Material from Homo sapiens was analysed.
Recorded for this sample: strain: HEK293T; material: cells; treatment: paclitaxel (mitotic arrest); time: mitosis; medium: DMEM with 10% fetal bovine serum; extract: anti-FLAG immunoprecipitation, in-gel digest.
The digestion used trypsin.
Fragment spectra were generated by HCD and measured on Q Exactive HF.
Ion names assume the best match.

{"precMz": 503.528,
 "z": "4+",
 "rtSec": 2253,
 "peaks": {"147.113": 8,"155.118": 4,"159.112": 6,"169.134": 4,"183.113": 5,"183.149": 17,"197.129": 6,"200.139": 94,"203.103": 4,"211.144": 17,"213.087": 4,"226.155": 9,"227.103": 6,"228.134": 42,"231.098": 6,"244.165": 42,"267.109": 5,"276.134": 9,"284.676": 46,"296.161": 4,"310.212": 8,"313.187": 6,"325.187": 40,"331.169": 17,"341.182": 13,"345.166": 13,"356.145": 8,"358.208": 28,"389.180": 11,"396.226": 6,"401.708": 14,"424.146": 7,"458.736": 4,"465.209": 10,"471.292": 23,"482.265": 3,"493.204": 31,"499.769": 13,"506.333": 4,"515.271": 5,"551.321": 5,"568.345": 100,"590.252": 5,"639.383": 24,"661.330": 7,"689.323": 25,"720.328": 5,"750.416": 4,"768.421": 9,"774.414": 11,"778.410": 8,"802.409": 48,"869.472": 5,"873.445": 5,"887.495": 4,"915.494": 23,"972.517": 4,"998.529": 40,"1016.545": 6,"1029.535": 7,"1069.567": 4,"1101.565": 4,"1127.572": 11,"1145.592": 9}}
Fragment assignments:
y1: 147.113
y2: 244.165
y3: 358.208
y4: 471.292
y5: 568.345
y5^2: 284.676
y6: 639.383
y7: 768.421
y8: 869.472
b2: 228.134
b3: 325.187
b6: 720.328
b9: 1029.535
b9^2: 515.271
y2-18: 226.155
y3-17: 341.182
y5-17: 551.321
y7-18: 750.416
a2: 200.139
int PV-28: 169.134
int PL-28: 183.149
int PV: 197.129
int TE-28: 203.103
int PL: 211.144
int TE-18: 213.087
int PE: 227.103
int TE: 231.098
int EH: 267.109
int PVL: 310.212
int PEE: 356.145
int APLN: 396.226
int PEEH: 493.204
int PEEHPV: 689.323
Best match: [Carbamidomethyl]-VAPEEHPVLLTEAPLNPK
Chance of being right: 0.75
Precursor neutral mass: 2010.083 Da